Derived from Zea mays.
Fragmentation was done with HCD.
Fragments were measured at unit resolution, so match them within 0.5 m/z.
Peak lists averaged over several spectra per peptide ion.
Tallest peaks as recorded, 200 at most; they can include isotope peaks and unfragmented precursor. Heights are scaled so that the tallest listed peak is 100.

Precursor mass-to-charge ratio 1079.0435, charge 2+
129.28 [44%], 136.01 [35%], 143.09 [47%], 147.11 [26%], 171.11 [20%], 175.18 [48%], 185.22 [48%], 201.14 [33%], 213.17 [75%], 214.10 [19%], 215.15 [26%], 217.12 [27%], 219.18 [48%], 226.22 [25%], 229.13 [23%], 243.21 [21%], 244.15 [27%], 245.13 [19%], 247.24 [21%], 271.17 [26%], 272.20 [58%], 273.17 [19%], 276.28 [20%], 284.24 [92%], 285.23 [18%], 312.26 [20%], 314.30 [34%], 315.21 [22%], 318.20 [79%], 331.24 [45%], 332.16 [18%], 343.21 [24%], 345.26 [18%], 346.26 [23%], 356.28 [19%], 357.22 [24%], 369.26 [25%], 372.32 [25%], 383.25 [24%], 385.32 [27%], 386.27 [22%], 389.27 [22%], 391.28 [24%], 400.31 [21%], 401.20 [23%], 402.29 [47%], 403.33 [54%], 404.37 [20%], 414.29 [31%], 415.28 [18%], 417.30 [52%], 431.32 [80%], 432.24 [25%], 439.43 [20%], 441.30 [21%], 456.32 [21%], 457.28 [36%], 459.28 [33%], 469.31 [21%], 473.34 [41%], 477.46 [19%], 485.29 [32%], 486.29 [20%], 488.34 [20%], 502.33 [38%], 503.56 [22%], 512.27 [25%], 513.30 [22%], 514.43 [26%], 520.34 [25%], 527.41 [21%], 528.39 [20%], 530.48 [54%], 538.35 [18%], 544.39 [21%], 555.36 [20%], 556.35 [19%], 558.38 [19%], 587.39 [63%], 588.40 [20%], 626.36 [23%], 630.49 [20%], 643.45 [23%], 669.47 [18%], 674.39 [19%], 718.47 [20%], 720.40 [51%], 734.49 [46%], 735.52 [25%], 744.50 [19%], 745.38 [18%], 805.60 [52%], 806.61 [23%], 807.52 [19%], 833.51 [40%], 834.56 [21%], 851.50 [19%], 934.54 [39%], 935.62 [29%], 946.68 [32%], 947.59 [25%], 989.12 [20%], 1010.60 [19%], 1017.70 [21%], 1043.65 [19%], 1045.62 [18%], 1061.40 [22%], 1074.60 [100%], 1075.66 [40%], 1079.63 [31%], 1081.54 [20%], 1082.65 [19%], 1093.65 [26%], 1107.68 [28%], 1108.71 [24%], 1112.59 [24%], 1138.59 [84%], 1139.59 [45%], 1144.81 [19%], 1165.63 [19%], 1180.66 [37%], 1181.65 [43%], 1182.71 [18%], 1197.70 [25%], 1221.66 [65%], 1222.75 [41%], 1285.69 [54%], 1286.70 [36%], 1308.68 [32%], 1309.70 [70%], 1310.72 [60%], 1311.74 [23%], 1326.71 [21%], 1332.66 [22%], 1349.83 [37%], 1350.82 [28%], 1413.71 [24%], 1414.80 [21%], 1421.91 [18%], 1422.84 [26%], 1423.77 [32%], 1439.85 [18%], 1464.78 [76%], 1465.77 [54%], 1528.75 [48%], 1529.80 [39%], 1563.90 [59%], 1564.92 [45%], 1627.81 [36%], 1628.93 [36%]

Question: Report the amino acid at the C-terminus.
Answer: R, that is, arginine.

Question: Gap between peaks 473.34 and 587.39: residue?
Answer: The gap amounts to 114.05; the matching residue is asparagine (N) at residue mass 114.04.

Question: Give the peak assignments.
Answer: y1 175.18 | a2 185.22 | b2 213.17 | b3 284.24 | y3 331.24 | y4-NH3 385.32 | y4 402.29 | a4 403.33 | b4 431.32 | b4 isotope 432.24 | y5-NH3 456.32 | y5 473.34 | b5 530.48 | y6 587.39 | y6 isotope 588.40 | y12²⁺ 643.45 | y7 734.49 | y7 isotope 735.52 | b7 744.50 | y8 805.60 | y8 isotope 806.61 | y9 934.54 | y9 isotope 935.62 | y10 1081.54 | y11 1138.59 | y11 isotope 1139.59 | y12 1285.69 | y12 isotope 1286.70 | y13 1413.71 | y13 isotope 1414.80 | b13 1423.77 | y14 1528.75 | y14 isotope 1529.80 | y15 1627.81 | y15 isotope 1628.93

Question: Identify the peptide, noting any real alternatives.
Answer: LVAFVVDQFGM[+15.9949]EAFNAAGVR (near certain)

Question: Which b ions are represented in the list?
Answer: b2, b3, b4, b5, b7 and b13.